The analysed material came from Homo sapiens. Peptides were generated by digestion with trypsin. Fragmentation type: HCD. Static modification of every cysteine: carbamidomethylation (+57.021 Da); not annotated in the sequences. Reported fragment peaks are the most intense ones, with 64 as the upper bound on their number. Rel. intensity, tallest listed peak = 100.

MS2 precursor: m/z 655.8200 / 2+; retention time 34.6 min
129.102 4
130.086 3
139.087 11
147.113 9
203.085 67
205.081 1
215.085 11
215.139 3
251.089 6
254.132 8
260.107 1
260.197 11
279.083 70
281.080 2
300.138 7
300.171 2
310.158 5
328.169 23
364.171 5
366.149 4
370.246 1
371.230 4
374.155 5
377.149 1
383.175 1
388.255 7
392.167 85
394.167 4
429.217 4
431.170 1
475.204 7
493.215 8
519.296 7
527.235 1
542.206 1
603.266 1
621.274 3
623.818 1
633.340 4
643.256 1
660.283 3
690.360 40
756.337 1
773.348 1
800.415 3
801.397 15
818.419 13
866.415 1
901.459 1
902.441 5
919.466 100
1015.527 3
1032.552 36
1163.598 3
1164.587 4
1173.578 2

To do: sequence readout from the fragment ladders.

Precursor m/z 655.8200 at 2+ works out to 1309.625 Da neutral mass.

y-ion ladder, read starting at the C-terminus, from H2O plus a proton (19.018):
y1 147.113: +128.095 = K
y2 260.197: +113.084 = L/I
y3 388.255: +128.058 = Q
y4 519.296: +131.041 = M
y5 633.340: +114.044 = N
y6 690.360: +57.020 = G
y7 818.419: +128.059 = Q
y8 919.466: +101.047 = T
y9 1032.552: +113.086 = L/I
y10 1163.598: +131.046 = M
Between the last y ion and the whole peptide (MH+): 147.03 = M(+15.99)

The b ions, taken from the N-terminus, build up from a proton (1.007):
b2 279.083: +278.076 = a gap that could be D + Y, or M + M(+15.99)
b3 392.167: +113.084 = L/I
b4 493.215: +101.048 = T
b5 621.274: +128.059 = Q

Assigned peptide M[+15.9949]MITQGNMQLK, theoretical mass 1309.619 Da. Note that the steps do not separate L from I.

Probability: 85%
Runners-up: MM[+15.9949]ITQGNMQLK - 5%
Labelled peaks, taking the likeliest candidate:
mz,ion
919.466,y8
392.167,b3
279.083,b2
690.360,y6
1032.552,y9
328.169,b3-CH4SO
801.397,y7-NH3
818.419,y7
215.085,b2-CH4SO
260.197,y2
147.113,y1
493.215,b4
519.296,y4
388.255,y3
475.204,b4-H2O
251.089,a2
902.441,y8-NH3
374.155,b3-H2O
364.171,a3
371.230,y3-NH3
633.340,y5
129.102,y1-H2O
429.217,b4-CH4SO
1163.598,y10
130.086,y1-NH3
1015.527,y9-NH3
621.274,b5
215.139,internal-IT
660.283,b6-H2O
370.246,y3-H2O
431.170,internal-QGNM
901.459,y8-H2O
603.266,b5-H2O
623.818,prec-CH4SO²⁺
260.107,internal-MQ